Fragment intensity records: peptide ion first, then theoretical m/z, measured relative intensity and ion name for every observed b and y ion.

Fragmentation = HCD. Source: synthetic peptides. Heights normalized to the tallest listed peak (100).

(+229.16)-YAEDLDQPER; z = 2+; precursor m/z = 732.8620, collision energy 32
m_z = 175.119 int = 23 ann = y1
m_z = 393.234 int = 15 ann = b1
m_z = 401.214 int = 11 ann = y3
m_z = 464.271 int = 8 ann = b2
m_z = 529.273 int = 100 ann = y4
m_z = 593.313 int = 9 ann = b3
m_z = 644.300 int = 2 ann = y5
m_z = 708.340 int = 42 ann = b4
m_z = 757.384 int = 29 ann = y6
m_z = 821.424 int = 8 ann = b5
m_z = 872.411 int = 7 ann = y7
m_z = 936.451 int = 96 ann = b6
m_z = 1001.453 int = 5 ann = y8
m_z = 1064.510 int = 21 ann = b7
m_z = 1072.491 int = 14 ann = y9
m_z = 1290.605 int = 10 ann = b9

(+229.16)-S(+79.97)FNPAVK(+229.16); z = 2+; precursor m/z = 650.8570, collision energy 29
m_z = 322.221 int = 3 ann = y4++
m_z = 376.276 int = 58 ann = y1
m_z = 397.169 int = 34 ann = b1
m_z = 475.344 int = 16 ann = y2
m_z = 544.237 int = 2 ann = b2
m_z = 546.381 int = 6 ann = y3
m_z = 643.434 int = 100 ann = y4
m_z = 658.280 int = 53 ann = b3
m_z = 757.477 int = 18 ann = y5
m_z = 826.370 int = 4 ann = b5
m_z = 904.545 int = 21 ann = y6
m_z = 925.438 int = 11 ann = b6

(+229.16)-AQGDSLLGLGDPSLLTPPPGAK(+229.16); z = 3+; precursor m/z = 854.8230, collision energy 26
m_z = 301.197 int = 3 ann = y4++
m_z = 349.724 int = 19 ann = y5++
m_z = 376.276 int = 3 ann = y1
m_z = 398.250 int = 95 ann = y6++
m_z = 448.774 int = 8 ann = y7++
m_z = 601.387 int = 11 ann = y4
m_z = 653.900 int = 5 ann = y11++
m_z = 698.440 int = 16 ann = y5
m_z = 795.493 int = 100 ann = y6
m_z = 801.430 int = 8 ann = b6
m_z = 896.540 int = 22 ann = y7
m_z = 914.514 int = 16 ann = b7
m_z = 971.536 int = 8 ann = b8
m_z = 1009.624 int = 8 ann = y8
m_z = 1084.620 int = 16 ann = b9
m_z = 1141.641 int = 5 ann = b10
m_z = 1256.668 int = 35 ann = b11
m_z = 1767.969 int = 5 ann = b16

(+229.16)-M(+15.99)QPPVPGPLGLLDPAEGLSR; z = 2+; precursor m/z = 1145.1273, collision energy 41
m_z = 175.119 int = 4 ann = y1
m_z = 377.206 int = 6 ann = b1
m_z = 432.257 int = 10 ann = y4
m_z = 505.264 int = 6 ann = b2
m_z = 602.317 int = 1 ann = b3
m_z = 729.389 int = 100 ann = y7
m_z = 798.438 int = 2 ann = b5
m_z = 844.416 int = 2 ann = y8
m_z = 892.999 int = 2 ann = y18++
m_z = 957.500 int = 2 ann = y9
m_z = 1070.584 int = 1 ann = y10
m_z = 1127.605 int = 3 ann = y11
m_z = 1240.690 int = 1 ann = y12
m_z = 1337.742 int = 1 ann = y13
m_z = 1394.764 int = 2 ann = y14
m_z = 1491.817 int = 11 ann = y15
m_z = 1687.938 int = 2 ann = y17
m_z = 1784.990 int = 2 ann = y18

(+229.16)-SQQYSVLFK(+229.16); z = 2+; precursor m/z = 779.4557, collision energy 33
m_z = 317.202 int = 52 ann = b1
m_z = 376.276 int = 100 ann = y1
m_z = 445.261 int = 53 ann = b2
m_z = 523.344 int = 79 ann = y2
m_z = 573.319 int = 60 ann = b3
m_z = 636.428 int = 64 ann = y3
m_z = 735.497 int = 21 ann = y4
m_z = 736.383 int = 37 ann = b4
m_z = 822.529 int = 37 ann = y5
m_z = 823.415 int = 31 ann = b5
m_z = 922.483 int = 38 ann = b6
m_z = 985.592 int = 22 ann = y6
m_z = 1035.567 int = 31 ann = b7
m_z = 1113.651 int = 10 ann = y7
m_z = 1182.636 int = 13 ann = b8
m_z = 1241.709 int = 6 ann = y8

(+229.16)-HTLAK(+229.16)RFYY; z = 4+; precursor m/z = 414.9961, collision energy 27
m_z = 182.081 int = 7 ann = y1
m_z = 184.118 int = 14 ann = b1++
m_z = 234.642 int = 6 ann = b2++
m_z = 291.184 int = 1 ann = b3++
m_z = 345.145 int = 2 ann = y2
m_z = 367.229 int = 28 ann = b1
m_z = 389.257 int = 5 ann = b6+++
m_z = 397.236 int = 1 ann = y7+++
m_z = 438.280 int = 4 ann = b7+++
m_z = 468.277 int = 11 ann = b2
m_z = 492.634 int = 9 ann = b8+++
m_z = 503.290 int = 10 ann = y5++
m_z = 505.332 int = 1 ann = b5++
m_z = 538.808 int = 100 ann = y6++
m_z = 595.350 int = 54 ann = y7++
m_z = 645.874 int = 26 ann = y8++
m_z = 648.314 int = 2 ann = y4

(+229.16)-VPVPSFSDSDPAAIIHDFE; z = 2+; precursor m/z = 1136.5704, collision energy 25
m_z = 329.239 int = 100 ann = b1
m_z = 426.291 int = 1 ann = b2
m_z = 525.360 int = 41 ann = b3
m_z = 547.215 int = 75 ann = y4
m_z = 660.299 int = 41 ann = y5
m_z = 709.445 int = 2 ann = b5
m_z = 773.383 int = 10 ann = y6
m_z = 844.420 int = 7 ann = y7
m_z = 856.513 int = 4 ann = b6
m_z = 874.394 int = 9 ann = y16++
m_z = 931.996 int = 33 ann = b16++
m_z = 943.545 int = 2 ann = b7
m_z = 972.455 int = 14 ann = y18++
m_z = 989.510 int = 56 ann = b17++
m_z = 1012.510 int = 70 ann = y9
m_z = 1058.572 int = 13 ann = b8
m_z = 1063.044 int = 37 ann = b18++
m_z = 1145.604 int = 2 ann = b9
m_z = 1214.569 int = 7 ann = y11
m_z = 1260.631 int = 45 ann = b10
m_z = 1499.758 int = 3 ann = b13
m_z = 1612.842 int = 5 ann = b14
m_z = 1725.926 int = 4 ann = b15
m_z = 1747.781 int = 2 ann = y16
m_z = 1943.902 int = 2 ann = y18

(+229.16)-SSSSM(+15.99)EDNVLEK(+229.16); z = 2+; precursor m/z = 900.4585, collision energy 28
m_z = 317.202 int = 34 ann = b1
m_z = 376.276 int = 100 ann = y1
m_z = 404.234 int = 23 ann = b2
m_z = 491.266 int = 20 ann = b3
m_z = 505.318 int = 51 ann = y2
m_z = 578.298 int = 16 ann = b4
m_z = 618.402 int = 47 ann = y3
m_z = 717.471 int = 11 ann = y4
m_z = 725.334 int = 6 ann = b5
m_z = 831.514 int = 87 ann = y5
m_z = 854.376 int = 10 ann = b6
m_z = 946.541 int = 17 ann = y6
m_z = 969.403 int = 32 ann = b7
m_z = 1075.583 int = 7 ann = y7
m_z = 1083.446 int = 4 ann = b8
m_z = 1182.515 int = 8 ann = b9
m_z = 1222.619 int = 3 ann = y8
m_z = 1295.599 int = 4 ann = b10
m_z = 1309.651 int = 3 ann = y9
m_z = 1396.683 int = 3 ann = y10
m_z = 1424.641 int = 9 ann = b11
m_z = 1483.715 int = 2 ann = y11

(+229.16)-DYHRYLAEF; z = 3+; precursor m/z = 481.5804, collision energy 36
m_z = 166.086 int = 82 ann = y1
m_z = 323.163 int = 3 ann = b3++
m_z = 345.197 int = 40 ann = b1
m_z = 401.214 int = 76 ann = b4++
m_z = 482.746 int = 54 ann = b5++
m_z = 508.260 int = 15 ann = b2
m_z = 539.288 int = 100 ann = b6++
m_z = 574.806 int = 54 ann = b7++
m_z = 639.327 int = 29 ann = b8++
m_z = 645.319 int = 13 ann = b3
m_z = 798.414 int = 3 ann = y6
m_z = 964.484 int = 4 ann = b5
m_z = 1077.568 int = 2 ann = b6

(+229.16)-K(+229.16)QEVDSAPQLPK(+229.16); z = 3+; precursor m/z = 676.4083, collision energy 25
m_z = 237.168 int = 3 ann = y2++
m_z = 294.218 int = 2 ann = b1++
m_z = 358.247 int = 1 ann = b2++
m_z = 376.276 int = 4 ann = y1
m_z = 406.266 int = 56 ann = y5++
m_z = 422.768 int = 9 ann = b3++
m_z = 441.784 int = 3 ann = y6++
m_z = 472.302 int = 9 ann = b4++
m_z = 473.328 int = 75 ann = y2
m_z = 529.816 int = 55 ann = b5++
m_z = 573.332 int = 19 ann = b6++
m_z = 586.413 int = 15 ann = y3
m_z = 587.428 int = 4 ann = b1
m_z = 608.851 int = 100 ann = b7++
m_z = 657.377 int = 8 ann = b8++
m_z = 714.471 int = 5 ann = y4
m_z = 715.487 int = 2 ann = b2
m_z = 721.406 int = 40 ann = b9++
m_z = 777.948 int = 52 ann = b10++
m_z = 811.524 int = 51 ann = y5
m_z = 882.561 int = 3 ann = y6
m_z = 969.593 int = 16 ann = y7
m_z = 1058.625 int = 3 ann = b5
m_z = 1084.620 int = 3 ann = y8
m_z = 1145.657 int = 5 ann = b6
m_z = 1183.688 int = 2 ann = y9
m_z = 1216.694 int = 29 ann = b7

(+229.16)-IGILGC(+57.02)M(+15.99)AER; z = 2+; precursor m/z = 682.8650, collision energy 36
m_z = 175.119 int = 100 ann = y1
m_z = 304.162 int = 6 ann = y2
m_z = 343.254 int = 77 ann = b1
m_z = 375.199 int = 16 ann = y3
m_z = 400.276 int = 43 ann = b2
m_z = 513.360 int = 70 ann = b3
m_z = 626.444 int = 57 ann = b4
m_z = 683.465 int = 14 ann = b5
m_z = 739.286 int = 10 ann = y6
m_z = 843.496 int = 43 ann = b6
m_z = 852.370 int = 11 ann = y7
m_z = 990.531 int = 6 ann = b7
m_z = 1022.476 int = 26 ann = y9
m_z = 1061.568 int = 4 ann = b8
m_z = 1190.611 int = 16 ann = b9